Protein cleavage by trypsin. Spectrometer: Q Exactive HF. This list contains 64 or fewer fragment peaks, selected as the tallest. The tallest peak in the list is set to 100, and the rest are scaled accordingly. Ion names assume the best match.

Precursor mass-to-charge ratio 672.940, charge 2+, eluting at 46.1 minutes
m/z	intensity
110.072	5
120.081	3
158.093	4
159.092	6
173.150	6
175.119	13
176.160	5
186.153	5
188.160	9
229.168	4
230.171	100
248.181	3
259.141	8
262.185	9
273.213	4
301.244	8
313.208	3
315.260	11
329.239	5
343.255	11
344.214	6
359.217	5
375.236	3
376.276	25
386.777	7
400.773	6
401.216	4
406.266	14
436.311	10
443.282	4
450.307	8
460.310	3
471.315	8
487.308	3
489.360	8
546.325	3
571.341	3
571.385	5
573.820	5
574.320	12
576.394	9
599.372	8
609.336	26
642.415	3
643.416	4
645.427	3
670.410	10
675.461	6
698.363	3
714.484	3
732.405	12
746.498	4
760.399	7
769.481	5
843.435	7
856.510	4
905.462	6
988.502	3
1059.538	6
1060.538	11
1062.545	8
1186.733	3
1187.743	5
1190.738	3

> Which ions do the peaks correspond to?
376.276 is y1 +K(+229.16), 489.360 is y2 +L, 576.394 is y3 +S, 675.461 is y4 +V, 746.498 is y5 +A, 343.255 is b1 +(+229.16)-L, 471.315 is b2 +Q, 599.372 is b3 +Q, 670.410 is b4 +A, 769.481 is b5 +V, 856.510 is b6 +S, 315.260 is a1, 642.415 is a4, 230.171 is whole tag

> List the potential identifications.
(+229.16)-LQQAVSLK(+229.16)
Est. probability: 0.99
Other possibilities: none

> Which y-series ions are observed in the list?
y1, y2, y3, y4 and y5.